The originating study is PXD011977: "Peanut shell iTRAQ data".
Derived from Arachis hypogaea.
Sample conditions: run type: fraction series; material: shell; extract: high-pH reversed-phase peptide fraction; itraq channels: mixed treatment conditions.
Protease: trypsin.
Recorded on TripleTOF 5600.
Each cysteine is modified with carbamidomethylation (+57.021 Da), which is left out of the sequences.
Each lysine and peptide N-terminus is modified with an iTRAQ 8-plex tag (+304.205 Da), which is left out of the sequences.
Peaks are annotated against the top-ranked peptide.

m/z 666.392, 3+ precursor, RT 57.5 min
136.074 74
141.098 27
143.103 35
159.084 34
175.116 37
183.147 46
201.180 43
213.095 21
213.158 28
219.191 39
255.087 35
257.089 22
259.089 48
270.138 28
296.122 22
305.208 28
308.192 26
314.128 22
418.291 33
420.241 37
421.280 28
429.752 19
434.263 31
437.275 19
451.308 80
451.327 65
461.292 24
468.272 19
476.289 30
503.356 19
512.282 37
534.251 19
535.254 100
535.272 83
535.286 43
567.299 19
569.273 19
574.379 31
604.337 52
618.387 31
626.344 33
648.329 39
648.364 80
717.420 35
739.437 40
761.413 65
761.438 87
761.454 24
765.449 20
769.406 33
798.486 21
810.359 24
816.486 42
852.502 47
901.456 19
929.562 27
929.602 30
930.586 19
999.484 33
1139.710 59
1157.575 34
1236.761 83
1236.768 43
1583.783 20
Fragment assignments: b4 (761.438), b2 (535.272), y10 (1139.710), y5 (604.337), y11 (1236.768), y7 (816.486), y1 (175.116), b1 (420.241), y6 (717.420), y4 (476.289), int. ILPP (421.280), y8 (929.562), y7-18 (798.486)
Peptide candidates:
  DDILPPIIVLQTLSR: fairly confident, 90%
Modified residues: only the fixed ones; Elemental formula: C84[13C]7H157N22[15N]O26; Explained intensity: 24%; Precursor neutral mass: 1996.154 Da; Stretches of unproven order: P6-I7, T12-S14